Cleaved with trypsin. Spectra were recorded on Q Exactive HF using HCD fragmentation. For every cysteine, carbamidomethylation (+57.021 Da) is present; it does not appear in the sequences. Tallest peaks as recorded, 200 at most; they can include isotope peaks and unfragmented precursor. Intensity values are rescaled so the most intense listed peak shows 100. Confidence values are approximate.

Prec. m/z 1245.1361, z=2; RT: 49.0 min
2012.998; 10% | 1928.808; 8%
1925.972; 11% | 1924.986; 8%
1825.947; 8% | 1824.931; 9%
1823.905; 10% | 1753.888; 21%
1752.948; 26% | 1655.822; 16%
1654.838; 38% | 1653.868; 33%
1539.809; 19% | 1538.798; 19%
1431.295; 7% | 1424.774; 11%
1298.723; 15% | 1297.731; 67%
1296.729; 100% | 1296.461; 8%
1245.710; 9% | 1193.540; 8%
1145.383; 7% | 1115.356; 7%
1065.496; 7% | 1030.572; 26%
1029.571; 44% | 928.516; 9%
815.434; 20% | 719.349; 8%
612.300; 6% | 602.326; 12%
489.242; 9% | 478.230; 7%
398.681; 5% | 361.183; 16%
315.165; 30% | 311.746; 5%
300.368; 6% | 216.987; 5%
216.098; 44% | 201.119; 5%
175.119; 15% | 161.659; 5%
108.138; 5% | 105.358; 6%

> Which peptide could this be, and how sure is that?
SQVYSTAVDNQPAVTINVLQGER, confident

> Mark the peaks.
175.119 y1 | 216.098 b2 | 315.165 b3 | 361.183 y3 | 478.230 b4 | 489.242 y4 | 602.326 y5 | 719.349 b7-H2O | 815.434 y7 | 928.516 y8 | 1029.571 y9 | 1030.572 y9 isotope | 1065.496 b10 | 1193.540 b11 | 1296.729 y12 | 1297.731 y12 isotope | 1424.774 y13 | 1538.798 y14 | 1539.809 y14 isotope | 1653.868 y15 | 1752.948 y16 | 1924.986 y18